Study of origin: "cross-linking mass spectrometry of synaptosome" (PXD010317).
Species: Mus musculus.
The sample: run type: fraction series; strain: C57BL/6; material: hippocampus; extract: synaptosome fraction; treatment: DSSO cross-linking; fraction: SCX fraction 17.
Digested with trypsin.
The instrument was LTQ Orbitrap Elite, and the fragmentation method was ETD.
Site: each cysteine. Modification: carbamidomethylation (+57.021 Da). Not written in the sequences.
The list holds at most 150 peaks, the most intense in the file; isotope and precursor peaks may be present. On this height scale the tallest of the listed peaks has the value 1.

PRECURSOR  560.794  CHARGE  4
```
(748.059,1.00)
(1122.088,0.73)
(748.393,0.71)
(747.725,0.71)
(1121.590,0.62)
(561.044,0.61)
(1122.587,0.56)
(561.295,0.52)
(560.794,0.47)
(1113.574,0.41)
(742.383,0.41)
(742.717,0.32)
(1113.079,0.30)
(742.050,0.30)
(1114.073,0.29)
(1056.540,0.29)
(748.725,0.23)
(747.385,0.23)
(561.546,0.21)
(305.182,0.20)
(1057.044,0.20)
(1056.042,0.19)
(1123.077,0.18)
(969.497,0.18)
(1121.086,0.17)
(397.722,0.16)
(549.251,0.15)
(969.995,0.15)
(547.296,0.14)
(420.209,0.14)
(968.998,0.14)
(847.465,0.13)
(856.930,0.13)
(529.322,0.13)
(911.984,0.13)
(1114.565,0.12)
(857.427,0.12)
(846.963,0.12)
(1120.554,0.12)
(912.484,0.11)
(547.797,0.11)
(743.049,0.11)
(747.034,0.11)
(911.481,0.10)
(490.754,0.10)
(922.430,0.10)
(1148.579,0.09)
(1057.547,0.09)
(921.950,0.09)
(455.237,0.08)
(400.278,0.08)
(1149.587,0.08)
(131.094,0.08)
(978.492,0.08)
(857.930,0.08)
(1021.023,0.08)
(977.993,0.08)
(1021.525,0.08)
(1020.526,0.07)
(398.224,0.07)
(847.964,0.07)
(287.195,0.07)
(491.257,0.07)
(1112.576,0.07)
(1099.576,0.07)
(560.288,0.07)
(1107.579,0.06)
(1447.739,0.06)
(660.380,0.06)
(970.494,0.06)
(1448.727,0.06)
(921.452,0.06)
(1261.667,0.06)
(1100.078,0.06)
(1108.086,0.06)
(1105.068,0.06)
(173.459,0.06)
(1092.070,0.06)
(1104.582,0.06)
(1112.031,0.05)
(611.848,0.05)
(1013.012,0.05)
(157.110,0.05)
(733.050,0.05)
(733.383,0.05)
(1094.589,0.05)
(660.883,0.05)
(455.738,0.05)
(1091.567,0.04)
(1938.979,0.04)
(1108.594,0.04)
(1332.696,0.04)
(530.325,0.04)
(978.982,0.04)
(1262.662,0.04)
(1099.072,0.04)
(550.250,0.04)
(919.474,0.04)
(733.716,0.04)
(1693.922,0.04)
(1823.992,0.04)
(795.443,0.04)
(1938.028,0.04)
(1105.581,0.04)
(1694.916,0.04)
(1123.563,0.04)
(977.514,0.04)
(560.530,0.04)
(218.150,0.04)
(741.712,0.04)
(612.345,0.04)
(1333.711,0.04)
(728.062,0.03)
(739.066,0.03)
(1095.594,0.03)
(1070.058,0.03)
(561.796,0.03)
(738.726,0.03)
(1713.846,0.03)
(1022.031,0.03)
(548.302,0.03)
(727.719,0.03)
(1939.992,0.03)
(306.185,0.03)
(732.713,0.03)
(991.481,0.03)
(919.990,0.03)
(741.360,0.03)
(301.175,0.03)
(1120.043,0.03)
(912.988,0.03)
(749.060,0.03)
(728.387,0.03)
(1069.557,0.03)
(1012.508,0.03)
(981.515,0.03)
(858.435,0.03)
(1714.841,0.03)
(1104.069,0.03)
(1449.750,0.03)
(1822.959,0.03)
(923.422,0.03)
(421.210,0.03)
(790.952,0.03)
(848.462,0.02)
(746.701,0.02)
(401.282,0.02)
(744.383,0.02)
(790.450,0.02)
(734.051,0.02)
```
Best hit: SLSDEEPFLILADQHEIRK (0.99)
Modified residues: none
Elemental formula: C99H158N26O33
Share of listed intensity explained: 43%
Cleavages seen: 13 of 18
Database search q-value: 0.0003
From protein: Low-density lipoprotein receptor-related protein 1B (Lrp1b, Q9JI18)
Protein positions: 3009-3027
Precursor neutral mass: 2239.147 Da
Stretches of unproven order: S1-L2, E6-F8, Q14-H15
Interpreted peaks: 131.094 z1, 287.195 z2, 400.278 z3, 529.322 z4, 397.722 z6^2+, 455.237 z7^2+, 490.754 z8^2+, 547.296 z9^2+, 660.380 z11^2+, 846.963 z14^2+, 911.481 z15^2+, 968.998 z16^2+, 1012.508 z17^2+, 218.150 c2, 305.182 c3, 420.209 c4, 549.251 c5, 1148.579 c10, 1261.667 c11, 1332.696 c12, 1447.739 c13, 856.930 c15^2+, 921.452 c16^2+, 977.993 c17^2+, 1056.042 c18^2+, 795.443 z6+H, 981.515 z8+H, 1094.589 z9+H, 1693.922 z14+H, 1822.959 z15+H, 560.794 p^4+, 747.385 p^3+, 306.185 c3 isotope, 398.224 z6^2+ isotope, 401.282 z3 isotope, 421.210 c4 isotope, 455.738 z7^2+ isotope, 491.257 z8^2+ isotope, 530.325 z4 isotope, 547.797 z9^2+ isotope, 548.302 z9^2+ 2nd isotope, 550.250 c5 isotope, 561.044 p^4+ isotope, 561.295 p^4+ 2nd isotope, 561.546 p^4+ 3rd isotope, 660.883 z11^2+ isotope, 847.465 z14^2+ isotope, 847.964 z14^2+ 2nd isotope, 848.462 z14^2+ 3rd isotope, 857.427 c15^2+ isotope, 857.930 c15^2+ 2nd isotope, 858.435 c15^2+ 3rd isotope, 911.984 z15^2+ isotope, 912.484 z15^2+ 2nd isotope, 912.988 z15^2+ 3rd isotope, 921.950 c16^2+ isotope, 969.497 z16^2+ isotope, 969.995 z16^2+ 2nd isotope, 970.494 z16^2+ 3rd isotope, 978.492 c17^2+ isotope, 1013.012 z17^2+ isotope, 1056.540 c18^2+ isotope, 1057.044 c18^2+ 2nd isotope, 1057.547 c18^2+ 3rd isotope, 1095.594 z9+H isotope, 1149.587 c10 isotope, 1262.662 c11 isotope, 1333.711 c12 isotope, 1694.916 z14+H isotope